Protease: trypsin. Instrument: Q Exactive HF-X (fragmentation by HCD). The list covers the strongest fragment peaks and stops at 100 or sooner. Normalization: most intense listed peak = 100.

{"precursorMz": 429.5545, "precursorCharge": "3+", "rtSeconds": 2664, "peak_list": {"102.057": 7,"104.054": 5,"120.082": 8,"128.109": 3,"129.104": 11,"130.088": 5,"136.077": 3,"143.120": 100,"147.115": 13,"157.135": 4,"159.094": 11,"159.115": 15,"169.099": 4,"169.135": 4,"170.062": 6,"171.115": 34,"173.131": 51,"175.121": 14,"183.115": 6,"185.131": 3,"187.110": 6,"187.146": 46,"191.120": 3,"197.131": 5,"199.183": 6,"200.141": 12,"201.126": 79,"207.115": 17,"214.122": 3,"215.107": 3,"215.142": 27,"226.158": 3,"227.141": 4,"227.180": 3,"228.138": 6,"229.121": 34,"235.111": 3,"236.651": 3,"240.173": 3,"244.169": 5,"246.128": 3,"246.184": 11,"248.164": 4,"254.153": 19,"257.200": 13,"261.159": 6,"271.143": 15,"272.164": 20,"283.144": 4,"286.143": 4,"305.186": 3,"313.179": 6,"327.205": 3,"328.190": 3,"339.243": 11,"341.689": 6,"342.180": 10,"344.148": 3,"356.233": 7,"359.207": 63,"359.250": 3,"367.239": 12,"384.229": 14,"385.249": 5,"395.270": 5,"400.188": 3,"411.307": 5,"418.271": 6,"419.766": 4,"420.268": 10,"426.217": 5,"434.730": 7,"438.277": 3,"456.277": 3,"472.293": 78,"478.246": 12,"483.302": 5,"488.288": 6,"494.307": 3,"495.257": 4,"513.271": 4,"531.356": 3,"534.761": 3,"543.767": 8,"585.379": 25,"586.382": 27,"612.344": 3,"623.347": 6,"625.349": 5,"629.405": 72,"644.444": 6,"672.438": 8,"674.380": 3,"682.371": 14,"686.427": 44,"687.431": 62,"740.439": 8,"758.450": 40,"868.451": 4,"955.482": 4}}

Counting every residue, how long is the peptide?
Number of residues: 11.

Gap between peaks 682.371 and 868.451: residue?
The distance between the peaks is 186.080, which fits the residue mass of tryptophan (W), 186.079.

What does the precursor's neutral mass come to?
Using (m/z − 1.00728) × 3, the mass is 1285.642 Da.

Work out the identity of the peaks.
y1 +R = 175.121; y4 +EIA = 488.288; y5 +H = 625.349; y5^2 = 313.179; y6 +G = 682.371; y6^2 = 341.689; y7 +W = 868.451; y7^2 = 434.730; y8 +S = 955.482; y8^2 = 478.246; y9^2 +M = 543.767; b2 +SI = 201.126; b7^2 = 400.188; y7-NH3^2 = 426.217; y9-H2O^2 = 534.761; b2-H2O = 183.115; a2 = 173.131; immonium E = 102.057; immonium M = 104.054; immonium W = 159.094

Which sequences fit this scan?
SIMSWGHEIAR, almost certain

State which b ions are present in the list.
b2 and b7.

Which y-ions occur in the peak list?
y1, y4, y5, y6, y7, y8 and y9.

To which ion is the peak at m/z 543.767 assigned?
The peak at m/z 543.767 is y9^2: the last 9 residues (MSWGHEIAR), charge 2+.

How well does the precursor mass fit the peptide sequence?
Computed m/z 429.5485, giving +13.9 ppm error.